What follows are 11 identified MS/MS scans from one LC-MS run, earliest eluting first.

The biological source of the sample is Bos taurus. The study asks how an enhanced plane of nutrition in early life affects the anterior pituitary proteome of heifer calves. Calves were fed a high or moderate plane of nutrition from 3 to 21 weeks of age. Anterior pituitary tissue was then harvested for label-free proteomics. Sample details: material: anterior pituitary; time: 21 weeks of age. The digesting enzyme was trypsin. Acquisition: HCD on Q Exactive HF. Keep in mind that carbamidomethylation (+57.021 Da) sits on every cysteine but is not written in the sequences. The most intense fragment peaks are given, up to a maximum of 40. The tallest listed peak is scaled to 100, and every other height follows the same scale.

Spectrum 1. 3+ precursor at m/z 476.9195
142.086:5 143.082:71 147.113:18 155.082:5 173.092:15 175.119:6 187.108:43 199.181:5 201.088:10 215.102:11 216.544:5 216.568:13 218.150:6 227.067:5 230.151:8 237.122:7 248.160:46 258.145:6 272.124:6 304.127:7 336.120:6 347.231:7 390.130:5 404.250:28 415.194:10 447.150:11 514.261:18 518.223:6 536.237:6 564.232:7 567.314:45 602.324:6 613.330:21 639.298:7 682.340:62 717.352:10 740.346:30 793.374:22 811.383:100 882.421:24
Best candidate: REEVVVDAQQQK [0.90]
Matched intensity: 12%
Bonds covered: 6 of 11
From protein: Plectin (PLEC, A0A3Q1MRS3)
Order not fixed by the main ion series: R1-E3, A8-Q11
Peak identities: y1+ at 147.113 | y2-NH3+ at 258.145 | b3+ at 415.194 | b4+ at 514.261 | y5+ at 602.324 | b5+ at 613.330 | y6+ at 717.352
Probably mixed in: AAEDYGVTK/2 at m/z 477.23, with b2+ at 143.082 | y2+ at 248.160 | b3+ at 272.124 | y3+ at 347.231 | y4+ at 404.250 | y5+ at 567.314 | y6+ at 682.340 | y7+ at 811.383 | y8+ at 882.421

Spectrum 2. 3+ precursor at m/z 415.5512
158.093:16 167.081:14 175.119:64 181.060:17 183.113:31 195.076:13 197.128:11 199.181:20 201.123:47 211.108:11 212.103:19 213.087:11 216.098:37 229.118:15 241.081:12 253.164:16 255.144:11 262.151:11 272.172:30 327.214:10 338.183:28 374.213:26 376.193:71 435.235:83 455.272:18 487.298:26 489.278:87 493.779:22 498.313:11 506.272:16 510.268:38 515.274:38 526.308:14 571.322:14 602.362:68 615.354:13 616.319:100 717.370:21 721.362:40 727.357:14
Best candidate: EELRPNAPYR [0.99]
Matched intensity: 29%
Bonds covered: 6 of 9
From protein: 4-aminobutyrate aminotransferase, mitochondrial (ABAT, F1MFB7)
Order not fixed by the main ion series: L3-R4, P5-N6
Peak identities: y1-NH3+ at 158.093 | y1+ at 175.119 | b2-H2O+ at 241.081 | y2+ at 338.183 | y3+ at 435.235 | y8++ at 493.779 | y4+ at 506.272 | b4-H2O+ at 510.268 | y6+ at 717.370 | b6-H2O+ at 721.362
Probably mixed in: RGLQATQLAQR/3 at m/z 414.57, with b3+ at 327.214 | y3+ at 374.213 | b4+ at 455.272 | y4+ at 487.298 | b5+ at 526.308 | y5+ at 615.354

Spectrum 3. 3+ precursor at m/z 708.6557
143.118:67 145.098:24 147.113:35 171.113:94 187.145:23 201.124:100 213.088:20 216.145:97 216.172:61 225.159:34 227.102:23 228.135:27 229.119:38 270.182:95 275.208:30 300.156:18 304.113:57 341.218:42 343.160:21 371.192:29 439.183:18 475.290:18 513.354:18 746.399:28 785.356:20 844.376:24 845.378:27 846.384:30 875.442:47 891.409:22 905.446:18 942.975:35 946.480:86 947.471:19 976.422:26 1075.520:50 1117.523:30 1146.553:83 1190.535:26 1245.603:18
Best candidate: DLNPDPEPEPDEPDGGFRK [0.90]
Matched intensity: 18%
Bonds covered: 6 of 18
From protein: Protein phosphatase 1 regulatory subunit (PPP1R12C, A0A3Q1LWP2)
Order not fixed by the main ion series: D1-L2, P4-D5, P6-E9, P10-D11, E12-R18
Peak identities: y1+ at 147.113 | a2+ at 201.124 | b2+ at 229.119 | b3+ at 343.160 | y14++ at 785.356 | y16++ at 891.409 | y8+ at 905.446 | y10+ at 1117.523

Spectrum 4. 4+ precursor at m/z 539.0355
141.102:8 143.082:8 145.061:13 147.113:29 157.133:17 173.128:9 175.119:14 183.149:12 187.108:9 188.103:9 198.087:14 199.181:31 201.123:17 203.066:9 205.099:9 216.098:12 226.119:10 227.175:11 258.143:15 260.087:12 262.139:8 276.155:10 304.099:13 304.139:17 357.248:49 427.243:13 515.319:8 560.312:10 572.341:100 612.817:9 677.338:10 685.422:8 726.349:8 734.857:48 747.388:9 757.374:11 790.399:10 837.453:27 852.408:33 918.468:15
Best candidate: RRKPDEVLDDEDIGSAPLK [0.90]
Matched intensity: 46%
Bonds covered: 7 of 18
From protein: Basigin (BSG, F6RFP6)
Order not fixed by the main ion series: R1-D10, S15-A16, P17-L18
Peak identities: y1+ at 147.113 | internal GSA-H2O at 198.087 | internal GSA at 216.098 | internal IGS at 258.143 | y3+ at 357.248 | y5+ at 515.319 | y6+ at 572.341 | b10++ at 612.817 | b11++ at 677.338 | y7+ at 685.422 | b12-NH3++ at 726.349 | b12++ at 734.857

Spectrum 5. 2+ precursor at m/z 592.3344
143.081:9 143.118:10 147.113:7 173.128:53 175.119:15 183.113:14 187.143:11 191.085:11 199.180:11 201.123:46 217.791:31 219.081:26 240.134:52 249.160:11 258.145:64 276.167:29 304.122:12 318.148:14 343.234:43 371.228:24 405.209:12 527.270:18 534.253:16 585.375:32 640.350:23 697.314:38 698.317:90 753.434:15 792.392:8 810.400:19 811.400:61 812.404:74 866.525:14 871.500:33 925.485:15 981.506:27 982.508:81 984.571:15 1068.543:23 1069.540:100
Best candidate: SMVLLLHSQR [0.90]
Matched intensity: 11%
Bonds covered: 6 of 9
Order not fixed by the main ion series: S1-M2, H7-Q9
Peak identities: y1+ at 175.119 | a2+ at 191.085 | b2+ at 219.081 | b3+ at 318.148 | y4+ at 527.270 | y5+ at 640.350 | y6+ at 753.434 | y7+ at 866.525
Probably mixed in: ISGLIYEETR/2 at m/z 590.81, with b2+ at 201.123 | b3+ at 258.145 | y2+ at 276.167 | b4+ at 371.228 | y3+ at 405.209 | y4+ at 534.253 | y5+ at 697.314 | y6+ at 810.400

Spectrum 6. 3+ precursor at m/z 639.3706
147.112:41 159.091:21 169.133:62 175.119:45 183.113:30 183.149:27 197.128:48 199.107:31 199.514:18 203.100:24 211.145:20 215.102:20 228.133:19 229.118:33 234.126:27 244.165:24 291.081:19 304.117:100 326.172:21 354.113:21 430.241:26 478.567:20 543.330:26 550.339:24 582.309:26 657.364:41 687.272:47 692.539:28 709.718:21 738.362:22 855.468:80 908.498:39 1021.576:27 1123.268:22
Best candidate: LPTSLKPPGAVPTNLAPSR [0.90]
Matched intensity: 26%
Bonds covered: 6 of 18
Order not fixed by the main ion series: L1-P2, T3-V11, P12-T13, A16-S18
Peak identities: y1+ at 175.119 | a2+ at 183.149 | b2+ at 211.145 | internal GAV at 228.133 | y4+ at 430.241 | y5+ at 543.330 | y6+ at 657.364 | y8+ at 855.468

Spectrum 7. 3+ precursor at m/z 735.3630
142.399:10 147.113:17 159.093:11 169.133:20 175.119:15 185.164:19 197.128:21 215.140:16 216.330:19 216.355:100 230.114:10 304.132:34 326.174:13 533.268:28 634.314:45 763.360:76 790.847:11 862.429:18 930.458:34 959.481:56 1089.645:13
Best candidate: IKMEEDALLSDPVETSAEAR [0.90]
Matched intensity: 56%
Bonds covered: 7 of 19
From protein: Rho GTPase-activating protein 36 (ARHGAP36, A7MB27)
Order not fixed by the main ion series: I1-L8, L9-D11, S16-A19
Peak identities: internal PV-CO at 169.133 | y1+ at 175.119 | internal PV at 197.128 | internal PVE at 326.174 | y5+ at 533.268 | y6+ at 634.314 | y7+ at 763.360 | y8+ at 862.429 | b8+ at 930.458 | y9+ at 959.481

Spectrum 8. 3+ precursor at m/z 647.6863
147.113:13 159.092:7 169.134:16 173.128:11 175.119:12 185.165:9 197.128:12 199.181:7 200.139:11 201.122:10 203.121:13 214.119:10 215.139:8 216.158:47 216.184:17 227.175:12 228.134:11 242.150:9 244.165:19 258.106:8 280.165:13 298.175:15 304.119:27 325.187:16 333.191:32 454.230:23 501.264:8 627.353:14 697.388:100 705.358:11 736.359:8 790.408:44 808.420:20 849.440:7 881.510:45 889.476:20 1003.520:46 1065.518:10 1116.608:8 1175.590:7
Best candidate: EIRDLYVNIQPVQEPK [0.99]
Matched intensity: 57%
Bonds covered: 9 of 15
From protein: RNA 3'-terminal phosphate cyclase (RTCA, Q2HJ88)
Order not fixed by the main ion series: E1-L5, P11-V12, Q13-E14
Peak identities: y1+ at 147.113 | internal PV-CO at 169.134 | internal PV at 197.128 | internal NI-CO at 200.139 | internal VN at 214.119 | a2+ at 215.139 | internal NI at 228.134 | internal IQ at 242.150 | y2+ at 244.165 | internal QE at 258.106 | internal QPV at 325.187 | internal PVQE at 454.230 | y4+ at 501.264 | b5+ at 627.353 | y6+ at 697.388 | b6+ at 790.408 | y7-NH3+ at 808.420 | b14++ at 849.440 | b7+ at 889.476 | b8+ at 1003.520 | b9+ at 1116.608

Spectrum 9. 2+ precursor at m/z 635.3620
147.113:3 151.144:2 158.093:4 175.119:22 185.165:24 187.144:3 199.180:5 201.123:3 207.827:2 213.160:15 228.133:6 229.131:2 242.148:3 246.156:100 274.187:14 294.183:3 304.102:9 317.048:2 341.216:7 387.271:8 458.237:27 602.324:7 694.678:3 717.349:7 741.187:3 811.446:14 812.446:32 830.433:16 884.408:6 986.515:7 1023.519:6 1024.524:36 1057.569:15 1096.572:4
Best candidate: VLAGVLDNVDVR [0.99]
Matched intensity: 35%
Bonds covered: 8 of 11
From protein: Carbohydrate sulfotransferase (CHST14, A3KMX1)
Order not fixed by the main ion series: V1-L2, N8-D10
Peak identities: y1-NH3+ at 158.093 | y1+ at 175.119 | a2+ at 185.165 | b2+ at 213.160 | internal AGV at 228.133 | internal LAG at 242.148 | y2+ at 274.187 | b4+ at 341.216 | y5+ at 602.324 | y6+ at 717.349 | y7+ at 830.433 | y9+ at 986.515 | y10+ at 1057.569

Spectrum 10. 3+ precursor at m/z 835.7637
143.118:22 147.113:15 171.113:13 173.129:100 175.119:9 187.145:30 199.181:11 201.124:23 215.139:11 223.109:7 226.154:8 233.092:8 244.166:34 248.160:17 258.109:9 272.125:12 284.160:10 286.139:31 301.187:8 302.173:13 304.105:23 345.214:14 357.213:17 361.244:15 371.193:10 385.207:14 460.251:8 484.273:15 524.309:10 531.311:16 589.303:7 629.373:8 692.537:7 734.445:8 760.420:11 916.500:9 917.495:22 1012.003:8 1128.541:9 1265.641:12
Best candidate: IGDVVLSIDGISAHGMTHLEAQNK [0.90]
Matched intensity: 27%
Bonds covered: 8 of 23
From protein: PDZ and LIM domain 5 (PDLIM5, G3MY19)
Order not fixed by the main ion series: I1-G2, L6-H14, G15-L19, A21-N23
Peak identities: a2+ at 143.118 | y1+ at 147.113 | b2+ at 171.113 | internal GDV at 272.125 | b3+ at 286.139 | a4+ at 357.213 | internal GDVV at 371.193 | b4+ at 385.207 | y4+ at 460.251 | b5+ at 484.273 | y5+ at 589.303 | y10+ at 1128.541

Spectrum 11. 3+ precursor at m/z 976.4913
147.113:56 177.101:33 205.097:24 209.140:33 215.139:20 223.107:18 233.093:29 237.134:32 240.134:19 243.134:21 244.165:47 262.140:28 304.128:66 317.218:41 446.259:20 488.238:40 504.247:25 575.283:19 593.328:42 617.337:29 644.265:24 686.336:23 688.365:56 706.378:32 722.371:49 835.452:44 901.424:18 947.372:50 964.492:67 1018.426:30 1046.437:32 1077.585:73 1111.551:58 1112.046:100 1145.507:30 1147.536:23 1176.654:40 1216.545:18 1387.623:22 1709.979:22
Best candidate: GTVTYIAPPGNYDTSDVVLELEFEGIK [0.90]
Matched intensity: 56%
Bonds covered: 10 of 26
From protein: V-type proton ATPase catalytic subunit A (ATP6V1A, P31404)
Order not fixed by the main ion series: G1-A7, P8-V17, G25-I26
Peak identities: y1+ at 147.113 | internal LE-CO at 215.139 | b3-H2O+ at 240.134 | internal LE at 243.134 | y3+ at 317.218 | y4+ at 446.259 | b5-H2O+ at 504.247 | y5+ at 593.328 | b6-H2O+ at 617.337 | internal PPGNYD at 644.265 | b7-H2O+ at 688.365 | b7+ at 706.378 | y6+ at 722.371 | y7+ at 835.452 | y8+ at 964.492 | y9+ at 1077.585 | y20++ at 1111.551 | y20++ isotope at 1112.046 | y10+ at 1176.654